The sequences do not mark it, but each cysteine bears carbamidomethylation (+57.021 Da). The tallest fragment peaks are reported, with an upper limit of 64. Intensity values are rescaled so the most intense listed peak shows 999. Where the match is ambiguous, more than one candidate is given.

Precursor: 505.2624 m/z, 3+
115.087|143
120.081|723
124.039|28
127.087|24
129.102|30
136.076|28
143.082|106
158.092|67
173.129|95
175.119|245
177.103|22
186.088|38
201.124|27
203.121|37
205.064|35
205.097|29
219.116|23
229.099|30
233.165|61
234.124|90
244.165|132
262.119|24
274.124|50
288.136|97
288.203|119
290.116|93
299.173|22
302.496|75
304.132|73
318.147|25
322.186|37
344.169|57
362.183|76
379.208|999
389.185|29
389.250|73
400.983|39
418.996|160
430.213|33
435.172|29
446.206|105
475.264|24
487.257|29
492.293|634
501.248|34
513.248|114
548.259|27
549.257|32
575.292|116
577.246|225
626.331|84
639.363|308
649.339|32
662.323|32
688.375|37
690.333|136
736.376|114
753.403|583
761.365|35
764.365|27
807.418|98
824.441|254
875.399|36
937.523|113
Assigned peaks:
y(1)	175.119
y(2)	322.186
y(3)	379.208
y(4)	492.293
y(5)	639.363
y(6)	753.403
y(7)	824.441
y(8)	937.523
b(2)	143.082
b(3)	290.116
b(4)	389.185
b(5)	446.206
b(6)	577.246
b(7)	690.333
b(8)	761.365
y(1)-NH3	158.092
y(3)-NH3	362.183
y(4)-NH3	475.264
y(6)-NH3	736.376
y(7)-NH3	807.418
b(6)-CH4SO	513.248
b(7)-CH4SO	626.331
a(2)	115.087
a(3)	262.119
int GF-CO	177.103
int AN	186.088
int GF	205.097
int VGM	288.136
int LAN	299.173
int M[+15.9949]VG	304.132
int AM[+15.9949]V	318.147
int MLAN	430.213
int M[+15.9949]VGM	435.172
F immonium	120.081
Possible sequences:
1) AAM[+15.9949]VGMLANFLGFR | 0.95
Modified residues: oxidation on M3; Elemental formula: C68H108N18O17S2; Monoisotopic mass: 1512.7581 Da; Error: +4.8 ppm; Matched intensity: 78%; Backbone bonds with an ion: 12 of 13; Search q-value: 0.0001; Species: Homo sapiens

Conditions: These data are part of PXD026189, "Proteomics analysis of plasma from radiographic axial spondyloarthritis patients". Taxon: Homo sapiens. Experimental condition: material: depleted plasma; time: baseline; treatment: none (pre-treatment); clinical group: axial spondyloarthritis, responder. Cleaved with trypsin. The instrument in this experiment was Q Exactive HF.